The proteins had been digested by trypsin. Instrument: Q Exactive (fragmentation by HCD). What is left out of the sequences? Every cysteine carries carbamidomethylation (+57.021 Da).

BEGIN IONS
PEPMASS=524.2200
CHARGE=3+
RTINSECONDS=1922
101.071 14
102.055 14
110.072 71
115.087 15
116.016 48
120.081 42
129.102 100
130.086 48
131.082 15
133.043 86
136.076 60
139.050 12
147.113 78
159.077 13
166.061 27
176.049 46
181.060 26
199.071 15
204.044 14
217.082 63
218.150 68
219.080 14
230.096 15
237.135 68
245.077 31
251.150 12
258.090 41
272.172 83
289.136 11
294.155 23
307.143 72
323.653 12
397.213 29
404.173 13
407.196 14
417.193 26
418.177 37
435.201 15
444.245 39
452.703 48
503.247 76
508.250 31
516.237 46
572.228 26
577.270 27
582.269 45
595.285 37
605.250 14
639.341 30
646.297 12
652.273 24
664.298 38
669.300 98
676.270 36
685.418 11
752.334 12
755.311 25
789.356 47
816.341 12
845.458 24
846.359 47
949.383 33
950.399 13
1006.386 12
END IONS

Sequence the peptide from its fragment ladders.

The precursor at m/z 524.2200, charge 3+, has a neutral mass of 1569.638 Da.

y ions, from the C-terminus, starting at water plus a proton (19.018):
y1 147.113: +128.095 = K
y2 307.143: +160.030 = C(+57.02)
y3 435.201: +128.058 = Q
y4 582.269: +147.068 = F
y5 669.300: +87.031 = S
y6 816.341: +147.041 = M(+15.99)
Step from the last y ion to MH+: 754.30 = a gap, not read here

In the b series, reading runs from the N-terminus and begins at a proton (1.007):
b2 237.135: +236.128 = maybe H + V; order not shown
b3 294.155: +57.020 = G
b5 508.250: +214.095 = maybe D + V; order not shown
b6 595.285: +87.035 = S
b7 755.311: +160.026 = C(+57.02)

Sequence with mass gaps: (236.128 Da)G(214.095 Da)SCM[Oxidation]SFQCK.

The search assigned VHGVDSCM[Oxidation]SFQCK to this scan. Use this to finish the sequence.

VH weighs 236.127, for the gap of 236.128.
VD weighs 214.095, for the gap of 214.095.
Calculated mass 1569.637 Da; observed 1569.638 Da.

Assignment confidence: almost certain, 99%
Fragment matches: 101.071 -> imm. Q, 110.072 -> imm. H, 120.081 -> imm. F, 129.102 -> y1-H2O, 130.086 -> y1-NH3, 133.043 -> imm. C(cam), 147.113 -> y1, 237.135 -> b2, 289.136 -> b6-H2O++, 294.155 -> b3, 307.143 -> y2, 417.193 -> y3-H2O, 418.177 -> y3-NH3, 435.201 -> y3, 508.250 -> b5, 577.270 -> b6-H2O, 582.269 -> y4, 595.285 -> b6, 652.273 -> y5-NH3, 669.300 -> y5, 752.334 -> y6-CH4SO, 755.311 -> b7, 816.341 -> y6